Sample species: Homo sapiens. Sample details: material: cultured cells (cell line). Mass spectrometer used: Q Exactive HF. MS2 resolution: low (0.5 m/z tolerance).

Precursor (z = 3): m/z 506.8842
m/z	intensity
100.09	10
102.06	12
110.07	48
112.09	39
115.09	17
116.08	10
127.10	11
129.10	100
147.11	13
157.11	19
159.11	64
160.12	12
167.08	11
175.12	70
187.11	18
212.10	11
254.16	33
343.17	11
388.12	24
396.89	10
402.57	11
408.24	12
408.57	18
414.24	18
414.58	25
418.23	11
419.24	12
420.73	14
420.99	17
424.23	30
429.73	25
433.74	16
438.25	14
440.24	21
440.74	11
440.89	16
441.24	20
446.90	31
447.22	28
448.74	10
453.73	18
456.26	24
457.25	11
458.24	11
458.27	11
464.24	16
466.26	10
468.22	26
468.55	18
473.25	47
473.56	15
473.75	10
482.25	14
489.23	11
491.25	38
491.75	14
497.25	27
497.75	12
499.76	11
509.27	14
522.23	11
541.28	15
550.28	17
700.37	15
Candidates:
  KQFS[+79.9663]NRQAS[+79.9663]HR (medium)
Neutral mass: 1517.631 Da
Peak identities: 129.10: b(2)++ | 175.12: y(1) | 110.07: imm(H) | 473.25: b(4)-H3PO4 | 550.28: y(4) | 343.17: b(5)++